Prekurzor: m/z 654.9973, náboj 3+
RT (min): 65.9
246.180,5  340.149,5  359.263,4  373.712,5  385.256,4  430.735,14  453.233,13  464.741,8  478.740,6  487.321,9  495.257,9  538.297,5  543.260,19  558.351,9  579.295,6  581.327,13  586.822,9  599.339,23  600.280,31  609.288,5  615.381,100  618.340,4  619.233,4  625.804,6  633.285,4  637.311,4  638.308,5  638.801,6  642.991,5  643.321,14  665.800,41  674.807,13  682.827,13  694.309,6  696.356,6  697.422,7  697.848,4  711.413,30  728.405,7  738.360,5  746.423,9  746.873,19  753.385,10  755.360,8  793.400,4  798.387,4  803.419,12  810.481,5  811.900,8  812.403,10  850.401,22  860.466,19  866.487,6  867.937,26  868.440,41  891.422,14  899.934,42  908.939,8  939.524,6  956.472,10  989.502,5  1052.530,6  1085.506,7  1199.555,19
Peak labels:
mz,ion
246.18,y2
340.15,b3-H2O
359.26,y3
373.71,y7^2
430.74,y8^2
453.23,b4-H2O
478.74,b8-H2O^2
487.32,y4
495.26,y9^2
543.26,b9-H2O^2
581.33,b5-H2O
599.34,b5
600.28,b10-H2O^2
609.29,b10^2
615.38,y6
665.80,b11-H2O^2
674.81,b11^2
682.83,y12^2
694.31,b12-H2O^2
696.36,b6-H2O
738.36,y13-NH3^2
746.42,y7
746.87,y13^2
793.40,b7-H2O
803.42,y14^2
850.40,b15-H2O^2
860.47,y8
867.94,y15^2
868.44,y15^2 isotope
899.93,b16-H2O^2
908.94,b16^2
956.47,b8-H2O
989.50,y9
1085.51,b9-H2O
1199.56,b10-H2O
Peptide: EVELKDPYENMGAQLVK 99%
Elemental formula: C86H139N21O29S
Calculated monoisotopic mass: 1961.9768 Da
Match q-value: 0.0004
Precursor neutral mass: 1961.970 Da

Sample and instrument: Peptides were generated by digestion with trypsin. The mass spectrometer used was LTQ Orbitrap Velos, with CID as the fragmentation method.